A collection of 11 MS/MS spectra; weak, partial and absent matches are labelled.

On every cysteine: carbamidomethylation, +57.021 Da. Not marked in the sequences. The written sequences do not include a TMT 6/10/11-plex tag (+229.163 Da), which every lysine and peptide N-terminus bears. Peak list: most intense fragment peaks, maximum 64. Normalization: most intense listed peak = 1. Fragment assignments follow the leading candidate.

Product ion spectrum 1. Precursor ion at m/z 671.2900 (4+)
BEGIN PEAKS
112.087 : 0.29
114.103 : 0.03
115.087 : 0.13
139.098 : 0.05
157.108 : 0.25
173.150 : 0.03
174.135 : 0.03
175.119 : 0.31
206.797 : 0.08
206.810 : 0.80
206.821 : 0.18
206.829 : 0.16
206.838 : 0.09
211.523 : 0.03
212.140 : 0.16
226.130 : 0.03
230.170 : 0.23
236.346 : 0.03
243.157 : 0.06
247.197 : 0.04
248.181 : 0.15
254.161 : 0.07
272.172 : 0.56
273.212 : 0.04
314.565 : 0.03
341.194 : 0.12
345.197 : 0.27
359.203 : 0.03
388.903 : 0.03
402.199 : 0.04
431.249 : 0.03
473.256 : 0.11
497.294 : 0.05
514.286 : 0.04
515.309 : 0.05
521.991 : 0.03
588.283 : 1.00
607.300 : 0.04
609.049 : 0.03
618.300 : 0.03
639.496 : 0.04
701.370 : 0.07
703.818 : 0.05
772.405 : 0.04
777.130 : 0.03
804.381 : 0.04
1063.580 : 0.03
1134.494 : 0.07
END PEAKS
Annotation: no ion series assigned
Top hit: no peptide assigned
Precursor neutral mass: 2681.131 Da

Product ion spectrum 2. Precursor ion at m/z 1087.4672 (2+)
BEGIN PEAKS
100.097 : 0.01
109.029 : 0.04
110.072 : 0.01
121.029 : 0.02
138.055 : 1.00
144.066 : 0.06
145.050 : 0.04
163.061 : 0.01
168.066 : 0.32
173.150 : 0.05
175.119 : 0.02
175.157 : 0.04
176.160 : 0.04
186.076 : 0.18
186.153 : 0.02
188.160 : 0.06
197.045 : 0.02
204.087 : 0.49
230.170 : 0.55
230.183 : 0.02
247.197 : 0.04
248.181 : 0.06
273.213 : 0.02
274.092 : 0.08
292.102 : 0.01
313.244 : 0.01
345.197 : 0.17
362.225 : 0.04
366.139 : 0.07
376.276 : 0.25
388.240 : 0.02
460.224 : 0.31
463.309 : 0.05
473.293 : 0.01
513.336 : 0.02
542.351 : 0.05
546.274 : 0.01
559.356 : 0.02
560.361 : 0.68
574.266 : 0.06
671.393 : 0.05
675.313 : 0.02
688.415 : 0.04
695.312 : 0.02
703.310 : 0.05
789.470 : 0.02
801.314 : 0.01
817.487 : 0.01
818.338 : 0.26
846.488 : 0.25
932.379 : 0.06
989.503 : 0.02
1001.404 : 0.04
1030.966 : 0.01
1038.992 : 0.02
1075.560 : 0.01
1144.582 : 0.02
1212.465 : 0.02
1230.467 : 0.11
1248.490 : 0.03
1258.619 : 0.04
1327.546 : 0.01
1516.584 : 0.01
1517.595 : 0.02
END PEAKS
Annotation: 376.276 (y1) | 463.309 (y2) | 560.361 (y3) | 688.415 (y4) | 789.470 (y5) | 846.488 (y6) | 1075.560 (y8) | 345.197 (b1) | 460.224 (b2) | 574.266 (b3) | 703.310 (b4) | 818.338 (b5) | 932.379 (b6) | 542.351 (y3-H2O) | 671.393 (y4-NH3) | 1144.582 (y9-H3PO4) | 1258.619 (y10-H3PO4) | 801.314 (b5-NH3) | 1001.404 (b7-H3PO4) | 1230.467 (b9-H3PO4) | 546.274 (a3) | 675.313 (a4) | 230.170 (tag ion)
Top hit: DDNEDNS[Phospho]NDGTQPSK, probability 99%
Formula: C77[13C]8H135N22[15N]2O40P; Precursor neutral mass: 2172.920 Da; Stretches of unproven order: N8-D9

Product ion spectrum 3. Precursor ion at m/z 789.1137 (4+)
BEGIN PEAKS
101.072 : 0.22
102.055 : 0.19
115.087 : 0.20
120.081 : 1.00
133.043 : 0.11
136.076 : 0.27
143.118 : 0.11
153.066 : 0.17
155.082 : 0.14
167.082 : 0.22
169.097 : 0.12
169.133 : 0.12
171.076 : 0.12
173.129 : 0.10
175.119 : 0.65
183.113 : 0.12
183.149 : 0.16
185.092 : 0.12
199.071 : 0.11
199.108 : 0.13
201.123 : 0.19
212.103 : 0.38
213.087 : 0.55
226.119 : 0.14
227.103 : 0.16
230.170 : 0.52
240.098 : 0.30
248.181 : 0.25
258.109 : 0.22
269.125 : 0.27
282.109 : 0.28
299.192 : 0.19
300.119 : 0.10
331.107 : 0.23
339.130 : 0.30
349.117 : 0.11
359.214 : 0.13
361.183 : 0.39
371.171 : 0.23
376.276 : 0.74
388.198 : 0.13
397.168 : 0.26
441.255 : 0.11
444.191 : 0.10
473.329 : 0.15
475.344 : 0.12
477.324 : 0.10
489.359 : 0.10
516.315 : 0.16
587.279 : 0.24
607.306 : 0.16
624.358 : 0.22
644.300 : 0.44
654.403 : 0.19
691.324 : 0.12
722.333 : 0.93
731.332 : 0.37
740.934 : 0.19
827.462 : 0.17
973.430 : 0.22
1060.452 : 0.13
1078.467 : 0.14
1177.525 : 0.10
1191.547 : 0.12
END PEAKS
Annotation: no ion series assigned
Top hit: unidentified
Precursor neutral mass: 3152.426 Da

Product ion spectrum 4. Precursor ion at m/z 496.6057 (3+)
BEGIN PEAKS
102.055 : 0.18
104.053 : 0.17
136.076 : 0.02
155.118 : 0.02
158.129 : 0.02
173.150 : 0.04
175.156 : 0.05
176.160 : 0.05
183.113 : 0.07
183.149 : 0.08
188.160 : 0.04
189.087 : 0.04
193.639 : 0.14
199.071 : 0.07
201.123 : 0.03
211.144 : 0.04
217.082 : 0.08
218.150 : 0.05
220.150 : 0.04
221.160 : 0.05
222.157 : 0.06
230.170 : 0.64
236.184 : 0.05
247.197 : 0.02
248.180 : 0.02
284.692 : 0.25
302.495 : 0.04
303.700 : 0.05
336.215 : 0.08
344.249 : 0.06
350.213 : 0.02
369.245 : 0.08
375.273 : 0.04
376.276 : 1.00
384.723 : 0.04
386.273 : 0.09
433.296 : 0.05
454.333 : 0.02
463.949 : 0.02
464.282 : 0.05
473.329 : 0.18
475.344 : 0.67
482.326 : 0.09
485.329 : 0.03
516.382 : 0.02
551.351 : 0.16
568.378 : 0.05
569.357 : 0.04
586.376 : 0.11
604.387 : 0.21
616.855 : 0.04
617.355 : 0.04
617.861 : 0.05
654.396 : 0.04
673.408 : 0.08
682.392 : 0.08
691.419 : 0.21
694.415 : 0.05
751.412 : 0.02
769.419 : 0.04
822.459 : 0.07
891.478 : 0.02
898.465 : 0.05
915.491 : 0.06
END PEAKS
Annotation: 376.276 (y1) | 475.344 (y2) | 604.387 (y3) | 691.419 (y4) | 822.459 (y5) | 386.273 (b1) | 193.639 (b1++) | 586.376 (y3-H2O) | 673.408 (y4-H2O) | 891.478 (y6-H3PO4) | 482.326 (b2-NH3) | 568.378 (b3-H3PO4) | 284.692 (b3-H3PO4++) | 350.213 (b4-H3PO4++) | 915.491 (b6-H3PO4) | 463.949 (prec-H3PO4+++) | 189.087 (SE-CO internal) | 199.071 (SE-H2O internal) | 217.082 (SE internal) | 102.055 (Imm-E) | 104.053 (Imm-M) | 230.170 (tag ion)
Top hit: RLS[Phospho]MSEVK, probability 99%
Formula: C55[13C]8H113N14[15N]2O20PS; Precursor neutral mass: 1486.795 Da; Stretches of unproven order: L2-S3

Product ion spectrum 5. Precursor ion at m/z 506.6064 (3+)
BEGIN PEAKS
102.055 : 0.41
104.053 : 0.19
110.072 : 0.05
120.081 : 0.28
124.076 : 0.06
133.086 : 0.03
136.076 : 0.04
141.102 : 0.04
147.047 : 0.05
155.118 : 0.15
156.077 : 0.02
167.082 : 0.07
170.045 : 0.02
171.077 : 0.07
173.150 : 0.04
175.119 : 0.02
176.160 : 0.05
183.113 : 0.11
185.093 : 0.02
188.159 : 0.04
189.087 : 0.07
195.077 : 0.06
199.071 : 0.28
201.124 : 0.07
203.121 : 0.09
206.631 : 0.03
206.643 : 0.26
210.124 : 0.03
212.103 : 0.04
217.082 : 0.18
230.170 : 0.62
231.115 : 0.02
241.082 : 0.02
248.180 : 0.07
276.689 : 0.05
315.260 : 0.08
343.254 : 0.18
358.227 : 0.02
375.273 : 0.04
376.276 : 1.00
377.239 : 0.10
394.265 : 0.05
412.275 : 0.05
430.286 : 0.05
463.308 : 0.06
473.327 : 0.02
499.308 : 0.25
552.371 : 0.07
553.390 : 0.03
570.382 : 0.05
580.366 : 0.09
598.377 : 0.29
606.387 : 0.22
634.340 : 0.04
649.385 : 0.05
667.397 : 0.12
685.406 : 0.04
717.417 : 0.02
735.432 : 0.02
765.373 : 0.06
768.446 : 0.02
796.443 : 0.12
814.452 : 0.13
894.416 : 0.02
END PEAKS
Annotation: 376.276 (y1) | 606.387 (y3) | 735.432 (y4) | 343.254 (b1) | 430.286 (b2) | 717.417 (y4-H2O) | 412.275 (b2-H2O) | 499.308 (b3-H3PO4) | 598.377 (b4-H3PO4) | 685.406 (b5-H3PO4) | 765.373 (b5-H2O) | 814.452 (b6-H3PO4) | 894.416 (b6-H2O) | 315.260 (a1) | 102.055 (Imm-E) | 104.053 (Imm-M) | 230.170 (tag ion)
Top hit: ISS[Phospho]VSEVMK, probability 85% or IS[Phospho]SVSEVMK, probability 10%
The peaks do not settle the modification site.
Formula: C57[13C]8H115N12[15N]2O22PS; Precursor neutral mass: 1516.797 Da; Stretches of unproven order: S3-S5, V7-M8

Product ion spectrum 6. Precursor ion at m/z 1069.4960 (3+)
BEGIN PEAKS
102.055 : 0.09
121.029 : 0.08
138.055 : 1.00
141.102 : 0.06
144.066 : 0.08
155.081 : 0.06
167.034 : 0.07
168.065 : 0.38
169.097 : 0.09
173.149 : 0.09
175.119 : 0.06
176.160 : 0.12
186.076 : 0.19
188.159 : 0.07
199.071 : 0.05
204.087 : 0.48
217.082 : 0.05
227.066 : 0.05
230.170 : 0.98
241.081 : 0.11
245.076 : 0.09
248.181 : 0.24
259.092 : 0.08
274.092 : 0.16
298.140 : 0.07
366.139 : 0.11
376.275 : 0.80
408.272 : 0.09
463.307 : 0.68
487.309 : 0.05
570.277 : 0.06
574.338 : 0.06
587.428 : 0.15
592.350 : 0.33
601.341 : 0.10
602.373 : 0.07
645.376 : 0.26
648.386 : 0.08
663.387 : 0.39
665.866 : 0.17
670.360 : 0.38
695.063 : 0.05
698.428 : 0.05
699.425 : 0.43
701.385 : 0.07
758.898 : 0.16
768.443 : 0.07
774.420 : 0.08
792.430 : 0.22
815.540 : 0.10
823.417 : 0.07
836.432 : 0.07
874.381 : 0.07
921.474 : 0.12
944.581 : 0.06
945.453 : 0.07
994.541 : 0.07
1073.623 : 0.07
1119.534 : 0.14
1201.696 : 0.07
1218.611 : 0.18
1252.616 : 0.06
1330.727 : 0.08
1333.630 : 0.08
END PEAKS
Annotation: no ion series assigned
Top hit: unidentified
Precursor neutral mass: 3205.466 Da

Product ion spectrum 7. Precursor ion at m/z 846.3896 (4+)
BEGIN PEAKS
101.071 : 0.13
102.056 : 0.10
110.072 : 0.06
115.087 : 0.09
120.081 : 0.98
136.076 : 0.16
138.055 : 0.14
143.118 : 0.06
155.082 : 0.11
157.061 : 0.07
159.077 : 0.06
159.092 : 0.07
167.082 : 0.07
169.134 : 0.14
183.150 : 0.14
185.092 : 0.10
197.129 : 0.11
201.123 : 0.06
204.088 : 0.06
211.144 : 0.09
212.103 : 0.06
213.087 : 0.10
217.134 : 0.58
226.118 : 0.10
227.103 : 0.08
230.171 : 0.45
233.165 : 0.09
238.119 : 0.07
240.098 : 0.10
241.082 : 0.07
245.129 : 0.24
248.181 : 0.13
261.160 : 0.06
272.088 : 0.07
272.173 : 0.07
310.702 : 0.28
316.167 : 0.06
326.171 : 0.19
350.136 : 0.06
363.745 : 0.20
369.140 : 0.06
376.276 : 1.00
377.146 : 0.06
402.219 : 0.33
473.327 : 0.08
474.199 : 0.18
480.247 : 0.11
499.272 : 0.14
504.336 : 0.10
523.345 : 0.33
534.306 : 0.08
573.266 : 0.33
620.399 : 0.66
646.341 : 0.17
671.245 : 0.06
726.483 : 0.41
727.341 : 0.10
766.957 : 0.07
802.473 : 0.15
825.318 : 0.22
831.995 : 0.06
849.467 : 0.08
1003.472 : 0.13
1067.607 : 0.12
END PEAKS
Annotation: no ion series assigned
Top hit: none found
Precursor neutral mass: 3381.529 Da

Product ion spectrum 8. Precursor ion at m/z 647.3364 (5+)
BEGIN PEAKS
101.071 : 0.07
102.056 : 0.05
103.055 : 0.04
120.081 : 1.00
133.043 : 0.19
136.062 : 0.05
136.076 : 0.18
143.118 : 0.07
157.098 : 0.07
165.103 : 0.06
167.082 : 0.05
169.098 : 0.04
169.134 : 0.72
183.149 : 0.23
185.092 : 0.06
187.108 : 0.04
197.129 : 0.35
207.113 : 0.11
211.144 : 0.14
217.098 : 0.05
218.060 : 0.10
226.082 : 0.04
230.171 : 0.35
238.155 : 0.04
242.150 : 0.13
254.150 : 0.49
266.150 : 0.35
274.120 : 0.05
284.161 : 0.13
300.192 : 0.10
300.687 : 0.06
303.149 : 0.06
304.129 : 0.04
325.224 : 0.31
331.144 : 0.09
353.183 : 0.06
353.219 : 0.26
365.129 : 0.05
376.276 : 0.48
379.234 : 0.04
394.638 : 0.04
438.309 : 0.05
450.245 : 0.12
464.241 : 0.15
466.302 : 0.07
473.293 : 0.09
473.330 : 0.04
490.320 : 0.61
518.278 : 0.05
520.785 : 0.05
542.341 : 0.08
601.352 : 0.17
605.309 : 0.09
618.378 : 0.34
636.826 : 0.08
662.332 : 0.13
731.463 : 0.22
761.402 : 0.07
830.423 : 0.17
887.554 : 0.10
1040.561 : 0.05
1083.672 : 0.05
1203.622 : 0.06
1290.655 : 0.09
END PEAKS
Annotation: no ion series assigned
Top hit: unassigned
Precursor neutral mass: 3231.646 Da

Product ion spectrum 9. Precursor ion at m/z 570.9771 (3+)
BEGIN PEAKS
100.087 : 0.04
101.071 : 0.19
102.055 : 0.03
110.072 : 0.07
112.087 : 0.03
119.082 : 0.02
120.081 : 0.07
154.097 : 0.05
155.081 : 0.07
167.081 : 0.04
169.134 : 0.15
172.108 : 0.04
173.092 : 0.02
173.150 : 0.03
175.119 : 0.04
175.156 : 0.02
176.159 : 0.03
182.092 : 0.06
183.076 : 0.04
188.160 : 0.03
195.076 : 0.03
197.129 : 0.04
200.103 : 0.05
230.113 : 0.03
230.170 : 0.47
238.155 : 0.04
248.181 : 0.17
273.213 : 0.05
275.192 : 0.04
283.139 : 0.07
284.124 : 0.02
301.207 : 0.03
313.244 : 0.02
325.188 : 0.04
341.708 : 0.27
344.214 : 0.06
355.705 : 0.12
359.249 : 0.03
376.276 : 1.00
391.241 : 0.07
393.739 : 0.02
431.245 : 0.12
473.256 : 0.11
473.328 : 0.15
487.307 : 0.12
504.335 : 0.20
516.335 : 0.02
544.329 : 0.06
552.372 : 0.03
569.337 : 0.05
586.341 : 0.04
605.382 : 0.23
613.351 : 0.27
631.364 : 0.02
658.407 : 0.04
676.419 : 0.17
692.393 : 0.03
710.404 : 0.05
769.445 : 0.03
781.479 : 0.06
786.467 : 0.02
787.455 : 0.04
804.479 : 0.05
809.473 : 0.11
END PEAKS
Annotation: 376.276 (y1) | 504.335 (y2) | 605.382 (y3) | 676.419 (y4) | 804.479 (y5) | 344.214 (b1) | 431.245 (b2) | 544.329 (b3) | 359.249 (y1-NH3) | 487.307 (y2-NH3) | 658.407 (y4-H2O) | 786.467 (y5-H2O) | 787.455 (y5-NH3) | 393.739 (y5-H2O++) | 613.351 (b4-H3PO4) | 710.404 (b5-H3PO4) | 809.473 (b6-H3PO4) | 516.335 (a3) | 155.081 (AT-H2O internal) | 169.134 (PV-CO internal) | 172.108 (QA-CO internal) | 173.092 (AT internal) | 197.129 (PV internal) | 200.103 (QA internal) | 230.113 (TQ internal) | 325.188 (PVQ internal) | 101.071 (Imm-Q) | 230.170 (tag ion)
Top hit: NSLS[Phospho]PVQATQK, probability 99%
Formula: C65[13C]8H126N17[15N]2O25P; Precursor neutral mass: 1709.909 Da; Stretches of unproven order: S4-V6

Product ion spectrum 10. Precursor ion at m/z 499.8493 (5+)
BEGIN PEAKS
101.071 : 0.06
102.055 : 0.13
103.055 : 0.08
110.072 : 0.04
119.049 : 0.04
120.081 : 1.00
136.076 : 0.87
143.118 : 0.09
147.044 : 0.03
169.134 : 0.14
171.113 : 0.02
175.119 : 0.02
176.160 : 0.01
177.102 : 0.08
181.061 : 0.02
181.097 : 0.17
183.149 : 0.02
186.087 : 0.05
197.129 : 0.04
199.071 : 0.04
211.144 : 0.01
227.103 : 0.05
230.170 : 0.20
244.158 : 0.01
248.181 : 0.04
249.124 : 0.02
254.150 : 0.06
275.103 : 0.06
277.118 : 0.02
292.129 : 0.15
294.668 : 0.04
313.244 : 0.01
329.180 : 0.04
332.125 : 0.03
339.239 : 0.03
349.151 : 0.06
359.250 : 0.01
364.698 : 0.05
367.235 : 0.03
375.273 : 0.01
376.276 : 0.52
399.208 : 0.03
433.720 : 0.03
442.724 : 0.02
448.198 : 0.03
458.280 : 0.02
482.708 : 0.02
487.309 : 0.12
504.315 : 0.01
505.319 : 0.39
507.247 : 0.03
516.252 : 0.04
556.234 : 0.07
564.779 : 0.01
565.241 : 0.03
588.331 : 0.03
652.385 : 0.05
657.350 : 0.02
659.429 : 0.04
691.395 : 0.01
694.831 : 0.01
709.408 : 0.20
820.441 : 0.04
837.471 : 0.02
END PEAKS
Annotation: 376.276 (y1) | 505.319 (y2) | 652.385 (y3) | 709.408 (y4) | 837.471 (y5) | 588.331 (b3) | 294.668 (b3++) | 565.241 (b8++) | 359.250 (y1-NH3) | 487.309 (y2-H2O) | 244.158 (y2-H2O++) | 691.395 (y4-H2O) | 820.441 (y5-NH3) | 657.350 (b4-H3PO4) | 329.180 (b4-H3PO4++) | 364.698 (b5-H3PO4++) | 448.198 (b6-H2O++) | 516.252 (b8-H3PO4++) | 556.234 (b8-H2O++) | 564.779 (b9-H3PO4++) | 143.118 (GI-CO internal) | 169.134 (PV-CO internal) | 171.113 (GI internal) | 186.087 (QG internal) | 197.129 (PV internal) | 227.103 (EP internal) | 249.124 (FE-CO internal) | 254.150 (PVG internal) | 277.118 (FE internal) | 292.129 (YQ internal) | 349.151 (YQG internal) | 367.235 (PVGI internal) | 101.071 (Imm-Q) | 102.055 (Imm-E) | 120.081 (Imm-F) | 136.076 (Imm-Y) | 230.170 (tag ion)
Top hit: RSDS[Phospho]ASSEPVGIYQGFEK, probability 95%
Formula: C100[13C]8H170N25[15N]2O38P; Precursor neutral mass: 2494.210 Da; Stretches of unproven order: R1-D3, S4-E8, P9-Y13

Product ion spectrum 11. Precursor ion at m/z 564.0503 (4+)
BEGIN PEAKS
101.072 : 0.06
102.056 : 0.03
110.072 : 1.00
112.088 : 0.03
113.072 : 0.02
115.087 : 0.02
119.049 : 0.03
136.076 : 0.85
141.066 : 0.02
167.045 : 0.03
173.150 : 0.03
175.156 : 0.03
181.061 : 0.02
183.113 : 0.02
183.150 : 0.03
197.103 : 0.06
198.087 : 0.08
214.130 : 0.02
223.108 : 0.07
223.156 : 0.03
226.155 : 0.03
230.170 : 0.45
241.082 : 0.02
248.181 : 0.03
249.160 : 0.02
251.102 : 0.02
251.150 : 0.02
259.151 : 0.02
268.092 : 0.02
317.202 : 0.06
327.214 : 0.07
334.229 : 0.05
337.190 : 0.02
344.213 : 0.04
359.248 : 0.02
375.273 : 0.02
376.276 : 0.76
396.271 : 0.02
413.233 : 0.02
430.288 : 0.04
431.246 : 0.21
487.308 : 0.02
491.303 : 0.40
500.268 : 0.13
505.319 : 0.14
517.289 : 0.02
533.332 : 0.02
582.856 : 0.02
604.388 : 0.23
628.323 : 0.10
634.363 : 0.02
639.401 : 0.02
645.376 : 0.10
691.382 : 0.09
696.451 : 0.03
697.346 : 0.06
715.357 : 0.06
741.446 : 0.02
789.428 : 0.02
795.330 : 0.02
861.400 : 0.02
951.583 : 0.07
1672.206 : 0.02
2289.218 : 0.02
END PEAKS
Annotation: 376.276 (y1) | 491.303 (y2) | 604.388 (y3) | 741.446 (y4) | 951.583 (y6) | 582.856 (y8++) | 639.401 (y9++) | 317.202 (b1) | 431.246 (b2) | 359.248 (y1-NH3) | 413.233 (b2-H2O) | 500.268 (b3-H3PO4) | 628.323 (b4-H3PO4) | 715.357 (b5-H3PO4) | 795.330 (b5-H2O) | 214.130 (GR internal) | 223.108 (SY-CO internal) | 223.156 (IH-CO internal) | 251.102 (SY internal) | 251.150 (IH internal) | 327.214 (IGR internal) | 101.072 (Imm-Q) | 110.072 (Imm-H) | 112.088 (Imm-R-NH3) | 136.076 (Imm-Y) | 230.170 (tag ion)
Top hit: SNS[Phospho]QSYIGRPIHLDK, probability 95%
Formula: C90[13C]8H160N25[15N]2O31P; Precursor neutral mass: 2252.172 Da; Stretches of unproven order: S3-Y6, G8-R9, P10-I11

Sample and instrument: The biological source of the sample is Homo sapiens. MS used: Q Exactive.